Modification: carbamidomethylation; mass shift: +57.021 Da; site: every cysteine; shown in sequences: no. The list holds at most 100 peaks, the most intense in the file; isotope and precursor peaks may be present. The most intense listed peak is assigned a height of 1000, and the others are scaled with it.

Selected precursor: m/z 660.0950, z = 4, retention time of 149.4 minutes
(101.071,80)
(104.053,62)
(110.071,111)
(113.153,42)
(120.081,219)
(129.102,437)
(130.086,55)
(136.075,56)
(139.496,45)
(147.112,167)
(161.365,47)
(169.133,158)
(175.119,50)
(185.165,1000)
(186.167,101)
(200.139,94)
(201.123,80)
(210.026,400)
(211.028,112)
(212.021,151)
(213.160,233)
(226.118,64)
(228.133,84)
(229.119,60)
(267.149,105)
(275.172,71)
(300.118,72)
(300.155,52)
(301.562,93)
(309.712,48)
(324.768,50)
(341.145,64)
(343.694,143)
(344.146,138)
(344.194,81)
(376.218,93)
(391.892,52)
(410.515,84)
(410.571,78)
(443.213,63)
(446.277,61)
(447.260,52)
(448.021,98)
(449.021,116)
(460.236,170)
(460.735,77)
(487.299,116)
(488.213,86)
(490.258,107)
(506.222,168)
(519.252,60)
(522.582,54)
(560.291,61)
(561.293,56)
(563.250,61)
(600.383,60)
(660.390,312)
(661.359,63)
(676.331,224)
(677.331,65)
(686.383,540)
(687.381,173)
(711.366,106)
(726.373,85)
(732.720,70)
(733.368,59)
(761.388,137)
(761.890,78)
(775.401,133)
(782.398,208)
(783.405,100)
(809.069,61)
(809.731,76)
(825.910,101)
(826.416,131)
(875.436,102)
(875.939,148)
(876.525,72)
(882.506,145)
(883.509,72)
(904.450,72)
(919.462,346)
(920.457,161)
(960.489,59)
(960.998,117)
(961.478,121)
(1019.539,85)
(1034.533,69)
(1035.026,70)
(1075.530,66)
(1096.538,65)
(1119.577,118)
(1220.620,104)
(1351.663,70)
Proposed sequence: VIN(deam)DKFGIVEGLMTTVHAYTATQK - 95%
PTMs: deamidation on N3
Monoisotopic mass: 2636.3520 Da
Error: -0.4 ppm
Protein: Glyceraldehyde-3-phosphate dehydrogenase (DPMN_123012, A0A9D4GTI0)
Residues whose order the peaks leave open: V1-I2, N3-D4, K5-F6, G11-L12, T15-V16, Y19-T20
Identified fragments: 101.071 immonium Q, 104.053 immonium M, 110.071 immonium H, 120.081 immonium F, 129.102 y(1)-H2O, 130.086 y(1)-NH3, 136.075 immonium Y, 147.112 y(1), 185.165 a(2), 186.167 a(2) M+1, 201.123 int(TV), 213.160 b(2), 229.119 int(IN(deam)), 275.172 y(2), 300.155 int(EGL), 344.146 int(IN(deam)D), 376.218 y(3), 443.213 b(4), 446.277 int(KFGI), 447.260 y(4), 460.236 y(8)^2+, 460.735 y(8)^2+ M+1, 506.222 int(N(deam)DKF), 560.291 y(10)^2+, 676.331 y(12)^2+, 711.366 y(6), 761.388 y(14)^2+, 761.890 y(14)^2+ M+1, 775.401 b(7), 782.398 y(7), 783.405 y(7) M+1, 809.069 y(22)^3+, 825.910 y(15)^2+, 826.416 y(15)^2+ M+1, 875.436 y(16)^2+, 875.939 y(16)^2+ M+1, 919.462 y(8), 960.489 y(18)^2+, 960.998 y(18)^2+ M+1, 1119.577 y(10), 1220.620 y(11), 1351.663 y(12)

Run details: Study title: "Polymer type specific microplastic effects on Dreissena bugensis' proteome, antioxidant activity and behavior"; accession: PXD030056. Species: Dreissena rostriformis bugensis. The sample: material: digestive gland. The proteins were cleaved with trypsin. Acquisition was done on Q Exactive HF-X.